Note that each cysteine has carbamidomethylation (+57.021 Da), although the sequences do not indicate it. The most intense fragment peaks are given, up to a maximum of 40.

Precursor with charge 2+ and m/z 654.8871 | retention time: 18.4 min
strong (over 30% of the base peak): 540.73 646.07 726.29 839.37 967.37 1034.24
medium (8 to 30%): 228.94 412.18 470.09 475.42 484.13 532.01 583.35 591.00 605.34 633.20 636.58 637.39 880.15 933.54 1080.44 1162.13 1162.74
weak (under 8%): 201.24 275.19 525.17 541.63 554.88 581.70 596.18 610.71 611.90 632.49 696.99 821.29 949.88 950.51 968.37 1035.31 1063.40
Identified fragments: 275.19: y2; 412.18: y3; 525.17: y4; 726.29: y6; 839.37: y7; 967.37: y8; 484.13: y8++; 1080.44: y9; 540.73: y9++; 605.34: y10++; 228.94: b2; 470.09: b4; 583.35: b5; 696.99: b6; 1034.24: b9; 1162.74: b10; 581.70: b10++; 821.29: y7-H2O; 950.51: y8-NH3; 475.42: y8-H2O++; 1063.40: y9-NH3; 596.18: y10-H2O++; 880.15: b8-NH3; 646.07: precursor-H2O++; 968.37: y8 M+1; 1035.31: b9 M+1
Interpretation: VEIQLNSIHKK
Posterior probability: 99%
Runners-up: n/a
Formula: C58H101N17O17
Bond coverage: 10 of 10
From protein: Carbohydrate ABC transporter ATP-binding protein (CUT1 family) (C8U37_11175, A0A2T5IJI8)
Location: 2-12
Species: Trichococcus patagoniensis
Neutral mass: 1307.760 Da

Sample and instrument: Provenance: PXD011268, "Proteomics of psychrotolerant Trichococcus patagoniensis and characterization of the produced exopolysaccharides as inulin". Organism: Trichococcus patagoniensis. Sample details: strain: DSM 18806T; material: cells; treatment: growth at 0 °C; extract: French press lysate, in-gel tryptic digest; fraction: gel slice c. For digestion, trypsin was used. Recorded with CID fragmentation (instrument: LTQ Orbitrap). Low-resolution MS/MS; allow 0.5 m/z on fragment masses.